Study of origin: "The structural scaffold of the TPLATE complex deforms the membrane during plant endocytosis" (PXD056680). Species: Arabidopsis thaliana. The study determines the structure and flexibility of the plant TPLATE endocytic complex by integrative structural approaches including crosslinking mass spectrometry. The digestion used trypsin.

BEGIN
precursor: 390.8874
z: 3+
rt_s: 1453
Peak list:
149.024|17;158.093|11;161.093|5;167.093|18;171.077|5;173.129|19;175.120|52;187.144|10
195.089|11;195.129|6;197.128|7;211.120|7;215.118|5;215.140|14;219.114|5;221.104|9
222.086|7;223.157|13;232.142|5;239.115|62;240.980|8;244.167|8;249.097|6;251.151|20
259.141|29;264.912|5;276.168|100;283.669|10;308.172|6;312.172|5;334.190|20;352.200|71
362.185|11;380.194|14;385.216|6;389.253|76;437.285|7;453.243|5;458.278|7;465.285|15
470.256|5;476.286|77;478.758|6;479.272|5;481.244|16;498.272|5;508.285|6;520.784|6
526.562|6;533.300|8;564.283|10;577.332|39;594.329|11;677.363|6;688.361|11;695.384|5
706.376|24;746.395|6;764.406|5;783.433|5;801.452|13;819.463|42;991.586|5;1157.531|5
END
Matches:
1. LTHLETSITR (99%)
Modified residues: none
Elemental formula: C50H87N15O17
Monoisotopic mass: 1169.6404 Da
Precursor error: -0.1 ppm
Intensity explained: 77%
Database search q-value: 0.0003
Peak identities:
158.093  y1-17
175.120  y1
187.144  a2
195.129  y3^2+
197.128  b2-18
211.120  TH-28 internal
215.140  b2
221.104  TH-18 internal
223.157  HL-28 internal
239.115  TH internal
251.151  HL internal
259.141  y2-17
276.168  y2
334.190  b3-18
352.200  b3
362.185  HLE-18 internal
380.194  HLE internal
385.216  p-17^3+
389.253  y3
458.278  y4-18
465.285  b4
470.256  y8-17^2+
476.286  y4
481.244  THLE internal
577.332  y5
594.329  b5
677.363  b6-18
688.361  y6-18
706.376  y6
801.452  y7-18
819.463  y7